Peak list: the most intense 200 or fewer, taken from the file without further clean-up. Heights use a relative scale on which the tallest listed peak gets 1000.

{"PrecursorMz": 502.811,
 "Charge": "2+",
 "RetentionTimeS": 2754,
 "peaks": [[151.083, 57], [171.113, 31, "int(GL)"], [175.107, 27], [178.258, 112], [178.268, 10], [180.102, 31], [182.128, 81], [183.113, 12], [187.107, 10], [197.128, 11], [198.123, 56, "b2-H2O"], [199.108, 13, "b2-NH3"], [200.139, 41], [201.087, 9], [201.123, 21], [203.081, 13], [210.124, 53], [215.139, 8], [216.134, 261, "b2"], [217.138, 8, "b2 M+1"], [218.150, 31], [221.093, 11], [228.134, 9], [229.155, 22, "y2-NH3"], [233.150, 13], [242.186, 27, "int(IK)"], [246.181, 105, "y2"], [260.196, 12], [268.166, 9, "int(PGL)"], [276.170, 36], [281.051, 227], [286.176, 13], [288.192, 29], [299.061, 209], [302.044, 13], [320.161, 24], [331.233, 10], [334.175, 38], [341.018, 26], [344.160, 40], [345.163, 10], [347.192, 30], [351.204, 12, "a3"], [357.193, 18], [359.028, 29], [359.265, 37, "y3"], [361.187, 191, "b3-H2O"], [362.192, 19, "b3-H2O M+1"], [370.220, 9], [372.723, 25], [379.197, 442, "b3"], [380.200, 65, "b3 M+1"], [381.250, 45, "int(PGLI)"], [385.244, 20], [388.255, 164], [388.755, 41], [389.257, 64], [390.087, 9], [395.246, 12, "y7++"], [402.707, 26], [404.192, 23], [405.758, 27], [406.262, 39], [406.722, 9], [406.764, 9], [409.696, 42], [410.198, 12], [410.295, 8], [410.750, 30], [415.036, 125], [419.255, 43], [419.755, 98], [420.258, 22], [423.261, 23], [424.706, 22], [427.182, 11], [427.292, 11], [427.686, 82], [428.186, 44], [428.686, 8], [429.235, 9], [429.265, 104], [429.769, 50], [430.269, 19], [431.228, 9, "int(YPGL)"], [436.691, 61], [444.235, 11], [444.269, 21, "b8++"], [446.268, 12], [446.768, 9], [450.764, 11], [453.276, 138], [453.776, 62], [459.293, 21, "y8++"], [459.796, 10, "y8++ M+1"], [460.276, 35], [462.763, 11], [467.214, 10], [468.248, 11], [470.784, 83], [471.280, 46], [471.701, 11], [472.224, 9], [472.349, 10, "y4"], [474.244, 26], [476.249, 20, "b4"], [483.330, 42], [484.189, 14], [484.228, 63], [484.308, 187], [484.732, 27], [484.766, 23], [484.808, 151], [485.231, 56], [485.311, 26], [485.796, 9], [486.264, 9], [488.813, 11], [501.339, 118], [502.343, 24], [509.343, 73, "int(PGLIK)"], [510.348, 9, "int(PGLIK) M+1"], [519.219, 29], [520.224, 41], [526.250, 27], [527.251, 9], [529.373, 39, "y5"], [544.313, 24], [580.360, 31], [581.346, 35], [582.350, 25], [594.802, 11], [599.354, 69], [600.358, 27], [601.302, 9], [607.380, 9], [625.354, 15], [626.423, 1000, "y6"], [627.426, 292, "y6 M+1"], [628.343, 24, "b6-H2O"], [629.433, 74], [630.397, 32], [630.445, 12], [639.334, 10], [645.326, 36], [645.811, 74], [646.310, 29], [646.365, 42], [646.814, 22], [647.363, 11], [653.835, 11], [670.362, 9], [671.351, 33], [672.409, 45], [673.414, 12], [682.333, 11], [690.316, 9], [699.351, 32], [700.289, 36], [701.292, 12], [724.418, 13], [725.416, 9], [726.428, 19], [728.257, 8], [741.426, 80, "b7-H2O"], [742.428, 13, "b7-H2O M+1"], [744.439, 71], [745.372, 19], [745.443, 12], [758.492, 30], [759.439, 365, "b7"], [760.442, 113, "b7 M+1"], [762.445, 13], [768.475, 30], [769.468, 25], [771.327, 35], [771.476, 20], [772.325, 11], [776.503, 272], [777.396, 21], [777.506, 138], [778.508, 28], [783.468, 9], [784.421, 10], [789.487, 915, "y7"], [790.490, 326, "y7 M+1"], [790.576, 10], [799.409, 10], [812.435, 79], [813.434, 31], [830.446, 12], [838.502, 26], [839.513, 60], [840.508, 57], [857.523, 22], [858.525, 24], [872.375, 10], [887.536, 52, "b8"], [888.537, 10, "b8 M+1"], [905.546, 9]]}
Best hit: SKYPGLIKV (99%)
Modifications: none
Monoisotopic mass: 1003.6066 Da
Share of listed intensity explained: 45%
Bonds covered: 8 of 8
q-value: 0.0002
Source protein: Uncharacterized protein KIAA1755 (KIAA1755, Q5JYT7)
Protein positions: 243-251
Measured neutral mass: 1003.607 Da
Residues whose order the peaks leave open: none

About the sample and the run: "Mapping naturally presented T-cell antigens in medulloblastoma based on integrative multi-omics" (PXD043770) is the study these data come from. The sample material stems from Homo sapiens. Conditions of this sample: material: brain tumor tissue; clinical group: medulloblastoma; extract: HLA class I immunoprecipitation (W6/32). No protease was added before measurement. Setup: Orbitrap Fusion Lumos, CID.